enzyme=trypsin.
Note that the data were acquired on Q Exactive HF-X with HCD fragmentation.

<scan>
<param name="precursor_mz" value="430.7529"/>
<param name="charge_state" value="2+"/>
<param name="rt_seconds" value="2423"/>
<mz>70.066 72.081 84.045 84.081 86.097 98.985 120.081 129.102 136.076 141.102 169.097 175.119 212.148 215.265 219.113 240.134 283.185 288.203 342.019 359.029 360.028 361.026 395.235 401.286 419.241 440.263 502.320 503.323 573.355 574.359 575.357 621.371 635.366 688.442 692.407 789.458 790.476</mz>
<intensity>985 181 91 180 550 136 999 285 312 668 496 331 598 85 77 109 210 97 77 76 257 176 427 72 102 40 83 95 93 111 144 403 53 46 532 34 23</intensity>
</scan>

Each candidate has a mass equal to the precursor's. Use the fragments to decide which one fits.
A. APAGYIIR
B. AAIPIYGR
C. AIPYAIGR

Choice A, APAGYIIR.

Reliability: 99%
Fragment ions: immonium P = 70.066, immonium L/I = 86.097, immonium Y = 136.076, a2 = 141.102, b2 = 169.097, y1 = 175.119, b3 = 240.134, y2 = 288.203, y7²⁺ = 395.235, y3 = 401.286, y5 = 621.371, y6 = 692.407, y7 = 789.458